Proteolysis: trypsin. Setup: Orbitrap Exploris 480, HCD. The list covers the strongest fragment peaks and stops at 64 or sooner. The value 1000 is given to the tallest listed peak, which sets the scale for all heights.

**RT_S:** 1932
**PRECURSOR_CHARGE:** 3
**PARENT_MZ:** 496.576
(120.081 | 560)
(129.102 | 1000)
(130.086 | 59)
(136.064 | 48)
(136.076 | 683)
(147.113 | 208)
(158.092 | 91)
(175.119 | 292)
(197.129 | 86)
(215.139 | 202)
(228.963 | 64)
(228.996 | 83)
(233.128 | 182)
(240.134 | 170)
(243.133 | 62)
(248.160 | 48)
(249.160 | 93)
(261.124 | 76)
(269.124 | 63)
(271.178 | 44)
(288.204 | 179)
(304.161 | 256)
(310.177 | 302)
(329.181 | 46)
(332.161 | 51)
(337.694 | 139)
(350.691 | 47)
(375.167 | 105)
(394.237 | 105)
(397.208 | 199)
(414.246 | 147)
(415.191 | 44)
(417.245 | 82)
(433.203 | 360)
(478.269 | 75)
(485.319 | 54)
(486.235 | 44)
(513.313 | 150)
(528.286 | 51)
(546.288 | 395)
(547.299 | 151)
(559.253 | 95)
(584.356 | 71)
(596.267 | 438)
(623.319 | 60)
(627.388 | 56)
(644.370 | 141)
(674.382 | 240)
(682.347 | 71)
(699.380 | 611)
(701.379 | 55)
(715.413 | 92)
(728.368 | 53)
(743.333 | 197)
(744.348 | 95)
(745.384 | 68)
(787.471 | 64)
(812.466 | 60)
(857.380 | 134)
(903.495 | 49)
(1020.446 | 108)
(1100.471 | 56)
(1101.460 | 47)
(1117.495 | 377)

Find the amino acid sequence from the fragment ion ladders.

Precursor record: m/z 496.576 | charge 3+ | neutral mass 1486.706 Da.

Starting from water plus a proton (19.018), the y series reads from the C-terminus:
y1 175.119: +156.101 = R
y2 304.161: +129.042 = E
y3 433.203: +129.042 = E
y4 596.267: +163.064 = Y
y5 743.333: +147.066 = F
y6 857.380: +114.047 = N
y7 1020.446: +163.066 = Y
y8 1117.495: +97.049 = P
Gap between the last y ion and the whole peptide (MH+): 370.22 = a gap of unknown composition

The b series is read from the N-terminus and starts from a proton (1.007):
b2 243.133: +242.126 = a gap, perhaps E + L/I, or K + N
b ion 745.384: +502.251 = a gap of unknown composition

b 243.133 plus y 1117.495 differs from the neutral mass plus two protons by 128.09 = K

Result: {242.126}KPYNFYEER, incomplete where a mass is shown.

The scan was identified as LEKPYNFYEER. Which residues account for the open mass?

The gap of 242.126 is LE, calculated 242.127.
The peptide's calculated mass is 1486.709 Da.

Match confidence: confident
Identified fragments: 136.076 immonium Y; 120.081 immonium F; 596.267 y4+; 1117.495 y8+; 433.203 y3+; 175.119 y1+; 304.161 y2+; 215.139 a2+; 743.333 y5+; 857.380 y6+; 1020.446 y7+; 375.167 int. PYN; 559.253 y8++; 158.092 y1-NH3+; 745.384 b6+; 243.133 b2+; 1100.471 y8-NH3+; 728.368 b6-NH3+; 415.191 y3-H2O+
Probable second peptide in the scan: RGVTVADLKEEIR [z=3] - 288.204 y2+; 414.246 b4+; 417.245 y3+; 513.313 b5+; 546.288 y4+; 674.382 y5+; 699.380 b7+; 787.471 y6+; 812.466 b8+